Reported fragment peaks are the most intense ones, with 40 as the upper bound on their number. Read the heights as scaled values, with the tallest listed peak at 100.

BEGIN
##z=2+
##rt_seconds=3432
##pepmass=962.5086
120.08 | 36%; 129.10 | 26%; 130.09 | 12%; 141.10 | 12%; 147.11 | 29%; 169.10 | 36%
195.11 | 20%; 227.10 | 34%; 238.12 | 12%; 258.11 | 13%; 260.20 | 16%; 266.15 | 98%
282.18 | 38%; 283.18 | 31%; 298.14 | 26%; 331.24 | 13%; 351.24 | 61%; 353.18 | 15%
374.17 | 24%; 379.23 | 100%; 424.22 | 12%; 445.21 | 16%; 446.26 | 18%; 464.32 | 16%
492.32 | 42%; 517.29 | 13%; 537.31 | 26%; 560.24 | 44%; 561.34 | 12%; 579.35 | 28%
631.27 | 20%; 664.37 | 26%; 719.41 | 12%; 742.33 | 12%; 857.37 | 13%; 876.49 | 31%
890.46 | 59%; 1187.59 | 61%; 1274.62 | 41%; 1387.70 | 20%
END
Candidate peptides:
1. ASPPAILSPEAPEFADALK: 0.99
Molecular formula: C88H138N20O28
Calculated mass: 1922.9989 Da
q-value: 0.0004
Precursor neutral mass: 1923.003 Da
Termini: one end was not made by the enzyme
Ions assigned: Imm-F = 120.08; y1-18 = 129.10; y1-17 = 130.09; y1 = 147.11; b3-18 = 238.12; int ADA = 258.11; y2 = 260.20; int PPA = 266.15; int PAI = 282.18; int PEA = 298.14; y3 = 331.24; b4 = 353.18; int PEF = 374.17; int PPAI = 379.23; b5 = 424.22; int APEF = 445.21; y4 = 446.26; int PPAIL = 492.32; y5 = 517.29; b6 = 537.31; int PEFAD = 560.24; int PPAILS = 579.35; int PEFADA = 631.27; y6 = 664.37; b8-18 = 719.41; y8 = 890.46; y11 = 1187.59; y12 = 1274.62; y13 = 1387.70

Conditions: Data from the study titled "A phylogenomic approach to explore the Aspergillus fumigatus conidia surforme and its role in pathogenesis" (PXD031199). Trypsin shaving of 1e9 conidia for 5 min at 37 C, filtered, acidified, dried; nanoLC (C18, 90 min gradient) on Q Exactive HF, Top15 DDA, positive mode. The sample: material: conidial surface peptides (trypsin shaving); medium: potato dextrose agar. Enzyme used for proteolysis: trypsin. Instrument = Q Exactive HF.